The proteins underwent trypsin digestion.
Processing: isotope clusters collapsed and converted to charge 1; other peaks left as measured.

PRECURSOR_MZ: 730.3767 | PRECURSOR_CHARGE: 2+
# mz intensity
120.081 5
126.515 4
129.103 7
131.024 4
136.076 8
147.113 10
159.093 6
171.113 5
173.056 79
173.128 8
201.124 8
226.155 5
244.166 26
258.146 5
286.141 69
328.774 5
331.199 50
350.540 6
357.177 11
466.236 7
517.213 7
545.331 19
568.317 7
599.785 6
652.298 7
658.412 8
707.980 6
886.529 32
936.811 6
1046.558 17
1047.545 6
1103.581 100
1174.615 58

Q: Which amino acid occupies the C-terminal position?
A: Residue: lysine (K).

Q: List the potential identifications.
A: [+43.0058]-ELAGC[+57.0215]DLLTISPK (prob. 90%)

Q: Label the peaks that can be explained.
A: 147.11 = y1, 244.17 = y2, 331.20 = y3, 545.33 = y5, 658.41 = y6, 886.53 = y8, 1046.56 = y9, 1103.58 = y10, 1174.62 = y11, 173.06 = b1, 286.14 = b2, 357.18 = b3, 129.10 = y1-H2O, 226.16 = y2-H2O, 258.15 = a2, 173.13 = int. IS-CO, 201.12 = int. IS

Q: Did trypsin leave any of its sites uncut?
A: No missed sites.

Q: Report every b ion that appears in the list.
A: b1, b2 and b3.